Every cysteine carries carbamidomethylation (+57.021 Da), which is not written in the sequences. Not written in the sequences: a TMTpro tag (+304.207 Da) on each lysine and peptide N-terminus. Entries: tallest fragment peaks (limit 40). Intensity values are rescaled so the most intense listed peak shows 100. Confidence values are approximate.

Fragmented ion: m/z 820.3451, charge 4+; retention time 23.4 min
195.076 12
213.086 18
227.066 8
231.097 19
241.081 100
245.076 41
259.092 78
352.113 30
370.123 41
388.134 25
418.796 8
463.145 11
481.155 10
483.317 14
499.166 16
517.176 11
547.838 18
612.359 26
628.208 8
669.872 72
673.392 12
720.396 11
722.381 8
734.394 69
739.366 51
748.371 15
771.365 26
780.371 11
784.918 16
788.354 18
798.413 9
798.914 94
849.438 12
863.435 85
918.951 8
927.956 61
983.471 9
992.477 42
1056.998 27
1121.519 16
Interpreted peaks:
418.796,b2(2+)
483.317,b3(2+)
547.838,b4(2+)
612.359,b5(2+)
669.872,b6(2+)
734.394,b7(2+)
798.914,b8(2+)
863.435,b9(2+)
927.956,b10(2+)
992.477,b11(2+)
1056.998,b12(2+)
1121.519,b13(2+)
245.076,y2-H2O
918.951,b10-H2O(2+)
983.471,b11-H2O(2+)
231.097,EE-CO internal
241.081,EE-H2O internal
259.092,EE internal
370.123,EEE-H2O internal
388.134,EEE internal
517.176,EEEE internal
Best hit: KVEEEDEEEEEEEEEEEEEED
Confidence in the match: 0.99
PTMs: only the fixed ones | Molecular formula: C120[13C]14H202N24[15N]4O66 | Mass error: -4.5 ppm | Intensity explained: 74% | Backbone bonds with an ion: 12 of 20 | Source protein: High mobility group protein B3 (HMGB3, O15347) | Residues: 179-199 | Specificity: one end was not made by the enzyme | Residues whose order the peaks leave open: K1-V2, E14-D21

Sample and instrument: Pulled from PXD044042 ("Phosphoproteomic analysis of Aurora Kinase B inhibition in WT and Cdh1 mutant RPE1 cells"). The sample under study is from Homo sapiens. Sample details: strain: RPE1; material: cells; tmt mix: wild type and Cdh1 mutant, barasertib and untreated. The sample was digested using trypsin. Precursors were fragmented using HCD; instrument: Orbitrap Eclipse.